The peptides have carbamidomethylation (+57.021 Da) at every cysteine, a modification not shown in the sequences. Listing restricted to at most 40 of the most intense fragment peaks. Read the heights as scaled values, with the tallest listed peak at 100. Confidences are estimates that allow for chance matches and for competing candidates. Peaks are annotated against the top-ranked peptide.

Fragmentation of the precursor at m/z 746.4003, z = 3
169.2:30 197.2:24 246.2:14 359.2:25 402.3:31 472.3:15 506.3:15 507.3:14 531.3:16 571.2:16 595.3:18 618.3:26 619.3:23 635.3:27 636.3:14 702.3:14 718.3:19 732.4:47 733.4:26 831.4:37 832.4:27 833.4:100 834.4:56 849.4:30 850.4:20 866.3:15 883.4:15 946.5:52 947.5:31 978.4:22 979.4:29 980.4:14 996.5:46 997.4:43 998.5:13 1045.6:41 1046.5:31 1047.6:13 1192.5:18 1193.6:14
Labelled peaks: 246.2 y2 +VK, 402.3 y4 +GV, 531.3 y5 +E, 618.3 y6 +S, 732.4 y7 +N, 833.4 y8 +T, 946.5 y9 +L, 1045.6 y10 +V, 883.4 y16^2+, 472.3 b4, 849.4 b7 +FET, 1192.5 b10 +FPV, 831.4 b7-18, 978.4 b8-18, 979.4 b8-17, 996.5 b8 or b18^2+, 733.4 y7 isotope, 834.4 y8 isotope, 850.4 b7 isotope, 947.5 y9 isotope, 980.4 b8-17 isotope, 1046.5 y10 isotope, 1193.6 b10 isotope
Rank 1: LPNFFETFPVVLTNSEGVVK - 0.99
Modified residues: none
Elemental formula: C106H161N23O30
Intensity explained: 68%
Taxon: Trichodesmium erythraeum
Residues whose order the peaks leave open: L1-F4, F5-T7, F8-V10, G17-V18, V19-K20

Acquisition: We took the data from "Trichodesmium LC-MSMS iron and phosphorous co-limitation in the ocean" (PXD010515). The sample was sourced from Trichodesmium erythraeum IMS101. Conditions of this sample: strain: IMS101. Enzyme: trypsin. Source instrument: Orbitrap Fusion. Fragment masses are of low resolution, good to about 0.5 m/z.